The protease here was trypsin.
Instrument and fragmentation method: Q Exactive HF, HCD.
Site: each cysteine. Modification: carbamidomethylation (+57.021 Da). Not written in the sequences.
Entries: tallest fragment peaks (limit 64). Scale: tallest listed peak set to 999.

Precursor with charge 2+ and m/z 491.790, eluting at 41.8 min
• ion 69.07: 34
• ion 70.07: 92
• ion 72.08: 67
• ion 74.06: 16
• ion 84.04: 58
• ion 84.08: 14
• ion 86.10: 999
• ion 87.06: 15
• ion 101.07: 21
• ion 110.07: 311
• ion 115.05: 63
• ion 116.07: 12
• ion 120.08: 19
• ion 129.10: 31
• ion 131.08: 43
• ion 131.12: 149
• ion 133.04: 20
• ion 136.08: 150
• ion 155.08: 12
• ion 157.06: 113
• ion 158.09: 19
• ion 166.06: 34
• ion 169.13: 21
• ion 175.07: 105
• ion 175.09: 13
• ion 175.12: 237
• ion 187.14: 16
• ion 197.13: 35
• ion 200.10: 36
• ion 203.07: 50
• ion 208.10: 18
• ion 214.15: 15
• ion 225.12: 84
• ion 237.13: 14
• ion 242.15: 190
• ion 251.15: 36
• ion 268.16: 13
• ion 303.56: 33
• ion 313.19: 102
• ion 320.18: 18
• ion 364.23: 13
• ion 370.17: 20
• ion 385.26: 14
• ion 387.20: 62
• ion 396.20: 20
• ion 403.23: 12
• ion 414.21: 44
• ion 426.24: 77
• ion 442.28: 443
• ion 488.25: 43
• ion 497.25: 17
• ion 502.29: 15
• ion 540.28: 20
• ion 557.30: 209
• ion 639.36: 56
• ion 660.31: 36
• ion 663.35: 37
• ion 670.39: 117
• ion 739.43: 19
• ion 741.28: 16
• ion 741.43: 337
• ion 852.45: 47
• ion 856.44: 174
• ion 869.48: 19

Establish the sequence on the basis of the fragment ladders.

Precursor at m/z 491.790 and 2+, hence neutral mass 981.565 Da.

y series read C-terminus first; origin at water plus a proton (19.018):
y1 175.12: +156.10 = R
y3 385.26: +210.14 = tentatively L/I + P, order unknown
y4 442.28: +57.02 = G
y5 557.30: +115.02 = perhaps D
y6 670.39: +113.09 = L/I
y7 741.43: +71.04 = A
y8 869.48: +128.05 = Q
The gap from the last y ion to the whole peptide (MH+) is 113.09, which corresponds to L/I

We read the b series from the N-terminus, starting from a proton (1.007):
b2 242.15: +241.14 = tentatively L/I + Q, order unknown
b3 313.19: +71.04 = A

Together the steps give LQAL<gap 115.02>G<gap 210.14>R, with each open stretch written as its mass. I and L are not distinguished.

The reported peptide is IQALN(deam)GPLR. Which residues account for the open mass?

N(deam) weighs 115.027, for the gap of 115.02.
PL weighs 210.137, for the gap of 210.14.
Its calculated mass is 981.561 Da, and the precursor gives 981.565.

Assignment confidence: 0.99
Assignments: 175.12 [y1]; 385.26 [y3]; 442.28 [y4]; 557.30 [y5]; 670.39 [y6]; 741.43 [y7]; 869.48 [y8]; 242.15 [b2]; 313.19 [b3]; 158.09 [y1-NH3]; 540.28 [y5-NH3]; 852.45 [y8-NH3]; 225.12 [b2-NH3]; 214.15 [a2]; 155.08 [internal GP]; 200.10 [internal QA]; 268.16 [internal GPL]; 70.07 [imm. P]; 84.04 [imm. Q-NH3]; 86.10 [imm. L/I]; 101.07 [imm. Q]